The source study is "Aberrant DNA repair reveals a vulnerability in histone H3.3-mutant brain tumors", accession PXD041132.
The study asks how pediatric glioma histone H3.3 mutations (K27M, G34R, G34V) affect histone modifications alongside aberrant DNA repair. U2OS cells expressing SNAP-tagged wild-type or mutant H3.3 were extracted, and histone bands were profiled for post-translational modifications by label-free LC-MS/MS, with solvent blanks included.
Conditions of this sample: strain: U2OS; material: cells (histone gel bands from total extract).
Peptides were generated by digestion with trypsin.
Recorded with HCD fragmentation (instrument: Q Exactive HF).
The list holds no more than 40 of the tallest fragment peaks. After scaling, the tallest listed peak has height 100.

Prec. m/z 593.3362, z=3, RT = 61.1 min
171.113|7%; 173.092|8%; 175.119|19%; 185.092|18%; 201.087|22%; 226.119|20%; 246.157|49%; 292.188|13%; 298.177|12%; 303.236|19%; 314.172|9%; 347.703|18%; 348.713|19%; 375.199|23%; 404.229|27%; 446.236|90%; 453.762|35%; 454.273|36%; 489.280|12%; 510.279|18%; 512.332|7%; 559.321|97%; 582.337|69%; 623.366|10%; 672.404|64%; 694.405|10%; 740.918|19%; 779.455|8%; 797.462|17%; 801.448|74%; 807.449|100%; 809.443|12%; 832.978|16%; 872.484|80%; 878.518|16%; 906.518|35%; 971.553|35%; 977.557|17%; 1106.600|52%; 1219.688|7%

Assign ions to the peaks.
{"internal VA": 171.113, "internal AE-CO": 173.092, "y1": 175.119, "b2": 185.092, "internal AE": 201.087, "internal QP": 226.119, "y2": 246.157, "b3": 298.177, "internal AEL": 314.172, "y3": 375.199, "b7++": 404.229, "y4": 446.236, "b8++": 453.762, "b4": 454.273, "b9++": 489.280, "internal RQPQ": 510.279, "y5": 559.321, "b5": 582.337, "y6": 672.404, "y13++": 740.918, "a7": 779.455, "y14++": 797.462, "y7": 801.448, "b7": 807.449, "y15++": 832.978, "y8": 872.484, "a8": 878.518, "b8": 906.518, "y9": 971.553, "b9": 977.557, "b10": 1106.600, "b11": 1219.688}

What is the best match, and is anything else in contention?
[+42.0106]-AALRQPQVAELLAEAR
Match probability: 0.99